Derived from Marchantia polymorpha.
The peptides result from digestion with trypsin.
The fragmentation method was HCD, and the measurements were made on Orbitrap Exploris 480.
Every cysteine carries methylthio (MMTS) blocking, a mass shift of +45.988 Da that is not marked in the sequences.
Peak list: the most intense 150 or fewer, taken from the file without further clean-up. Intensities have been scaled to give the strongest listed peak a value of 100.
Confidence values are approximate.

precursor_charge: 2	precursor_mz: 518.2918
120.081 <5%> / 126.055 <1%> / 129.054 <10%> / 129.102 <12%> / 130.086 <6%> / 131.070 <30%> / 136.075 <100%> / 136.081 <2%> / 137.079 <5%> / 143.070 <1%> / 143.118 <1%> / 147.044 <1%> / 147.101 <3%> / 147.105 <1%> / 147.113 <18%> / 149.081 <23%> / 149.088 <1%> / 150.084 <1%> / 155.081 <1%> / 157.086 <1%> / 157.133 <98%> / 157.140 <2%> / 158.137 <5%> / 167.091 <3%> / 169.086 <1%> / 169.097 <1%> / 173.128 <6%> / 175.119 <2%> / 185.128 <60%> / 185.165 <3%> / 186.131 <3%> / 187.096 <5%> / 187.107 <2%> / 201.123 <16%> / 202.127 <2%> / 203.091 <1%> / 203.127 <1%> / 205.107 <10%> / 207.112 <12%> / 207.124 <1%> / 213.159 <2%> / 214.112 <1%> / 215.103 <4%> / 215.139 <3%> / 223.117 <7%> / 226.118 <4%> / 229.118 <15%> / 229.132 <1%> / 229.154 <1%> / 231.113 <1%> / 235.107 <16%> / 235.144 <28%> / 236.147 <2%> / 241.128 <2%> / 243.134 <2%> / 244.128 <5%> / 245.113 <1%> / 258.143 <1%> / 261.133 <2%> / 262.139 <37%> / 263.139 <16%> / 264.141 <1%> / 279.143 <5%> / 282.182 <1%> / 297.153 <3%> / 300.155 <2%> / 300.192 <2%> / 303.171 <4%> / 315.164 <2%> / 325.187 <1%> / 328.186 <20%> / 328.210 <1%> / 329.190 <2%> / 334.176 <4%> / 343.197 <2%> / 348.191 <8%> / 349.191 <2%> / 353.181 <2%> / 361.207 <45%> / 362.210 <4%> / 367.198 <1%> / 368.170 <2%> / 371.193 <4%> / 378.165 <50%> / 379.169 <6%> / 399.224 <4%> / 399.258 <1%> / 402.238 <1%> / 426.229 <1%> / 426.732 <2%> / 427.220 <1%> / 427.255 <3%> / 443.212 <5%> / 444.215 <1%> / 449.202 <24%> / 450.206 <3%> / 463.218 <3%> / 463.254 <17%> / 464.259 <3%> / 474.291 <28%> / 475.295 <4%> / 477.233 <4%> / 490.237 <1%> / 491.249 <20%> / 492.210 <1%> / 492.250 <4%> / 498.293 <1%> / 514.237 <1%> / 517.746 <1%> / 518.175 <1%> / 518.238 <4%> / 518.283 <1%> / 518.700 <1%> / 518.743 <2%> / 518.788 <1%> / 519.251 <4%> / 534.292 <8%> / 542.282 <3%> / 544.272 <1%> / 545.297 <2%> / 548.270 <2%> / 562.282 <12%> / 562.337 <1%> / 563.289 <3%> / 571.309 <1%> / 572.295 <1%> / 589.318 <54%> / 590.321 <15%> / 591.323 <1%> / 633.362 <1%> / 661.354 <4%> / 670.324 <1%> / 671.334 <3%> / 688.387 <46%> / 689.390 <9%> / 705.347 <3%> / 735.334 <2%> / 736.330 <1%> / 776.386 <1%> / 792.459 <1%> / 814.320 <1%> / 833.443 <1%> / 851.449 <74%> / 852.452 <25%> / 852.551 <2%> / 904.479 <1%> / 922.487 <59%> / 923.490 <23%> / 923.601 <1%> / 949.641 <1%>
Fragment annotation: 147.113 is y1, 262.139 is y2, 361.207 is y3, 474.291 is y4, 589.318 is y5, 688.387 is y6, 851.449 is y7, 426.229 is y7^2+, 922.487 is y8, 185.128 is b2, 348.191 is b3, 562.282 is b5, 129.102 is y1-H2O, 130.086 is y1-NH3, 244.128 is y2-H2O, 245.113 is y2-NH3, 343.197 is y3-H2O, 571.309 is y5-H2O, 572.295 is y5-NH3, 833.443 is y7-H2O, 904.479 is y8-H2O, 544.272 is b5-H2O, 157.133 is a2, 534.292 is a5, 185.165 is IV-CO internal, 187.107 is VD-CO internal, 201.123 is DI-CO internal, 207.112 is AY-CO internal, 213.159 is IV internal, 215.103 is VD internal, 229.118 is DI internal, 235.107 is AY internal, 235.144 is YV-CO internal, 263.139 is YV internal, 328.186 is VDI internal, 334.176 is AYV internal, 378.165 is YVD internal, 427.255 is VDIV internal, 443.212 is DIVD internal, 449.202 is AYVD internal, 491.249 is YVDI internal, 136.075 is Y immonium, 137.079 is Y immonium isotope, 158.137 is a2 isotope, 186.131 is b2 isotope, 202.127 is DI-CO internal isotope, 236.147 is YV-CO internal isotope, 264.141 is YV internal isotope, 329.190 is VDI internal isotope, 349.191 is b3 isotope, 362.210 is y3 isotope, 379.169 is YVD internal isotope, 444.215 is DIVD internal isotope, 450.206 is AYVD internal isotope, 475.295 is y4 isotope, 492.250 is YVDI internal isotope, 563.289 is b5 isotope, 590.321 is y5 isotope, 591.323 is y5 2nd isotope, 689.390 is y6 isotope, 852.452 is y7 isotope, 923.490 is y8 isotope
Top candidate: IAYVDIVDK
Confidence in the match: 90%
Could also be: nothing close
PTMs: none | Chemical formula: C48H78N10O15 | Monoisotopic mass: 1034.5648 Da | Precursor error: +4.1 ppm | Bonds covered: 8 of 8 | Measured neutral mass: 1034.569 Da